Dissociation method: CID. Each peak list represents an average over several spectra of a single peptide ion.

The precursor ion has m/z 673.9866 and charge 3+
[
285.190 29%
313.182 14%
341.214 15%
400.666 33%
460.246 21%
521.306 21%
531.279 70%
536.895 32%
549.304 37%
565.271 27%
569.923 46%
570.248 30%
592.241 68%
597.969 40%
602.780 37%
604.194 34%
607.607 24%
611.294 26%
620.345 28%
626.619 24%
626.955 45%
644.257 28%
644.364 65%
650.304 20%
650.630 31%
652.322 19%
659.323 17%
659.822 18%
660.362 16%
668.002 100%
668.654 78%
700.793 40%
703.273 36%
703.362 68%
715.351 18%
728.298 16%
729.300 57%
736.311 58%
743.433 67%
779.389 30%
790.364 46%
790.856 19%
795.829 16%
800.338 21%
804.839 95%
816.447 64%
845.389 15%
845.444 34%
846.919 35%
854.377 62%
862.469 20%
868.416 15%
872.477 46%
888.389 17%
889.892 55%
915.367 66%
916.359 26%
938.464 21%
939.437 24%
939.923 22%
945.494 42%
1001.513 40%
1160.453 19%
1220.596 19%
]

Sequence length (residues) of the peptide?
19 residues long.

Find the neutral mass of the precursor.
Take the m/z, subtract 1.00728, multiply what remains by 3, and you get 2018.938 Da.

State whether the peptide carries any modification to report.
Yes (carbamidomethylation on C16).

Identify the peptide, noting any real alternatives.
  AAGIVHALEGWDAHEC(cam)GAR: secure, 99%

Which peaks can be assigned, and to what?
mz,ion
285.19,a_4
313.18,b_4
341.21,int. AGIV
400.67,y_7^2+
460.25,b_10^2+
521.31,a_6
549.30,b_6
592.24,y_5
607.61,y_16^3+
620.35,b_7
626.62,y_17^3+
626.96,y_17^3+ 13C
644.26,y_11^2+
650.30,y_18^3+
650.63,y_18^3+ 13C
700.79,y_12^2+
729.30,y_6
736.31,y_13^2+
795.83,y_14-H2O^2+
800.34,y_7
804.84,y_14^2+
845.39,y_15-H2O^2+
854.38,y_15^2+
862.47,b_9
915.37,y_8
916.36,y_8 13C
939.44,y_17^2+
939.92,y_17^2+ 13C
1220.60,b_12